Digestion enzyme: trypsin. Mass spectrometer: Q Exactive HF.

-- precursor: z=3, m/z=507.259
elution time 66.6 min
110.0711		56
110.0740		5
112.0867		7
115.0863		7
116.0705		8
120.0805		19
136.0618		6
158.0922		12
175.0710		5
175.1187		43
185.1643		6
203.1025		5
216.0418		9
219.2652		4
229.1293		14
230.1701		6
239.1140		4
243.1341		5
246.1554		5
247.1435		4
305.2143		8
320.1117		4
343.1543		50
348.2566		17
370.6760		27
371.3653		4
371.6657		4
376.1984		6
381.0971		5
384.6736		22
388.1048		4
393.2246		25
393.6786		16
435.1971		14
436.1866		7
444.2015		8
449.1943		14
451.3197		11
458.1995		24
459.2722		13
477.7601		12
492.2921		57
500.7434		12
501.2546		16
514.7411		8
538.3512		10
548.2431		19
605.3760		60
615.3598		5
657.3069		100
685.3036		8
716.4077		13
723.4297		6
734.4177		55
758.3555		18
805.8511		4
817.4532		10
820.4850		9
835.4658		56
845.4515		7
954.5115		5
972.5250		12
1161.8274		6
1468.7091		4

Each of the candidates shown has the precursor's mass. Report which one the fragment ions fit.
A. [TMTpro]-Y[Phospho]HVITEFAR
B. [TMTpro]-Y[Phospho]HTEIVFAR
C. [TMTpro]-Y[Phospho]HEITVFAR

Candidate B: [TMTpro]-Y[Phospho]HTEIVFAR. Matched b and y fragment ions: 8 for A, 14 for B and 10 for C.

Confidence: very strong
Interpreted peaks: 110.07 -> Imm-H; 112.09 -> Imm-R-17; 120.08 -> Imm-F; 158.09 -> y1-17; 175.12 -> y1; 216.04 -> Imm-Y(ph); 229.13 -> y2-17; 239.11 -> internal HT; 243.13 -> internal EI; 246.16 -> y2; 247.14 -> internal VF; 305.21 -> intact tag; 343.15 -> b2^2; 376.20 -> y3-17; 384.67 -> b3-18^2; 393.22 -> y3; 393.68 -> b3^2; 449.19 -> b4-18^2; 458.20 -> b4^2; 477.76 -> y8-18^2; 492.29 -> y4; 501.25 -> p-18^3; 514.74 -> b5^2; 548.24 -> b1; 605.38 -> y5; 657.31 -> a2; 685.30 -> b2; 716.41 -> y6-18; 734.42 -> y6; 758.36 -> a3; 817.45 -> y7-18; 835.47 -> y7; 954.51 -> y8-18; 972.53 -> y8